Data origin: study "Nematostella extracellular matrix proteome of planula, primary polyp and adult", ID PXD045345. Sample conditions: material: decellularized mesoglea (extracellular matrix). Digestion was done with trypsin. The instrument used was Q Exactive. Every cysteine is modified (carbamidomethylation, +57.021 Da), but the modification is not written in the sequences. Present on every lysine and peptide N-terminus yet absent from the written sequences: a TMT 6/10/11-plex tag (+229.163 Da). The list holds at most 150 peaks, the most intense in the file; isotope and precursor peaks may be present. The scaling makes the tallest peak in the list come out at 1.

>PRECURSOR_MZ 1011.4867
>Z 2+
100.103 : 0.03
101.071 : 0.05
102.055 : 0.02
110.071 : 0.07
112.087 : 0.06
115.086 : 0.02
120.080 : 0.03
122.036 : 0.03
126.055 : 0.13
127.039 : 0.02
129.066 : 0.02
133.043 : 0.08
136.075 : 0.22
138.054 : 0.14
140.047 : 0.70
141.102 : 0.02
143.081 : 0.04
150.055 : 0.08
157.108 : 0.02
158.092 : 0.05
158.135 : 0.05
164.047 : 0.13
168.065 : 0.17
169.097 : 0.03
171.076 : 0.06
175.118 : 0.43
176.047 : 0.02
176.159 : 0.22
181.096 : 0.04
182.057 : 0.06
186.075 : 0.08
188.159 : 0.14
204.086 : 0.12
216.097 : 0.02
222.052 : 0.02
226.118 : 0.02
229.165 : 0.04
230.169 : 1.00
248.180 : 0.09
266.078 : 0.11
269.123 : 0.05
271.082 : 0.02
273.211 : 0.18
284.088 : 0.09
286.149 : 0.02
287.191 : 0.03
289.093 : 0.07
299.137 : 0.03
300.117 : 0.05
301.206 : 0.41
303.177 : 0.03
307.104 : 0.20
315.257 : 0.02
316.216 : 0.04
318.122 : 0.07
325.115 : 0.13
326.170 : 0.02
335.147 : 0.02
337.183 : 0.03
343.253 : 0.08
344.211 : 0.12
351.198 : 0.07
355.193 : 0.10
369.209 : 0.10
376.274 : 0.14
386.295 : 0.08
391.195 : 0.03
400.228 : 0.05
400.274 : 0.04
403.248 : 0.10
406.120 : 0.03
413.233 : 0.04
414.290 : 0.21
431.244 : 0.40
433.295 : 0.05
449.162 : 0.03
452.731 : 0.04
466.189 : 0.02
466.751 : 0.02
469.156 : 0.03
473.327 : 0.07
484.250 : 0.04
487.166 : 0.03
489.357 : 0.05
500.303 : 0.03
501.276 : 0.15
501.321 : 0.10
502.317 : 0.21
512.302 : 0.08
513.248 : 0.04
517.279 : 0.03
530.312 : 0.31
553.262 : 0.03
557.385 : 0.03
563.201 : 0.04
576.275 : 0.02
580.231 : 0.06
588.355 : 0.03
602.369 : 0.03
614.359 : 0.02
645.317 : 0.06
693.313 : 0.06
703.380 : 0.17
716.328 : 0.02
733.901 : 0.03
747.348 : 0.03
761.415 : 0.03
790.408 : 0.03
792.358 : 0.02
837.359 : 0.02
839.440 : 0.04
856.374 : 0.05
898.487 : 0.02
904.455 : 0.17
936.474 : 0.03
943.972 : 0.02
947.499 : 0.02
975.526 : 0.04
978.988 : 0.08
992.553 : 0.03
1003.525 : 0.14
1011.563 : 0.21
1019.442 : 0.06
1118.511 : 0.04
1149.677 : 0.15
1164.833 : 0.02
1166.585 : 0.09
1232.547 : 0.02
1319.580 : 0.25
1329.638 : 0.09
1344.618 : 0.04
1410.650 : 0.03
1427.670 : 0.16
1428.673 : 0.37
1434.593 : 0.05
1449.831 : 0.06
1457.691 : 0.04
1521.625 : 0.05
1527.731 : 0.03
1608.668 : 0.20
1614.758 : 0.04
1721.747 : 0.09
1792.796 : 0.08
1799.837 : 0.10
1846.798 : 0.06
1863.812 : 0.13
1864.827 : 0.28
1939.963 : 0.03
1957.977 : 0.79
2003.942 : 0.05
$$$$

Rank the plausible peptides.
AISSDSNVYYINMCR - 0.99

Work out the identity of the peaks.
y_1 175.118, y_2 335.147, y_3 466.189, y_4 580.231, y_5 693.313, y_6 856.374, y_7 1019.442, y_8 1118.511, y_9 1232.547, y_10 1319.580, y_11 1434.593, y_12 1521.625, y_13 1608.668, y_14 1721.747, b_1 301.206, b_2 414.290, b_3 501.321, b_4 588.355, b_5 703.380, b_6 790.408, b_7 904.455, b_8 1003.525, b_9 1166.585, b_10 1329.638, y_1-H2O 157.108, y_1-NH3 158.092, y_2-NH3 318.122, y_3-NH3 449.162, y_4-NH3 563.201, a_1 273.211, a_2 386.295, a_3 473.327, a_8 975.526, int. YIN 391.195, int. NMC 406.120, Imm-R-NH3 112.087, Imm-C(cam) 133.043, Imm-Y 136.075, cleaved tag 230.169

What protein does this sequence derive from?
MRH domain-containing protein (NEMVEDRAFT_v1g200061, A7RPB2), residues 1447 to 1461.

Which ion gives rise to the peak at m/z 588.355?
m/z 588.355 is identified as b_4, representing the first 4 residues (AISS), charge 1+.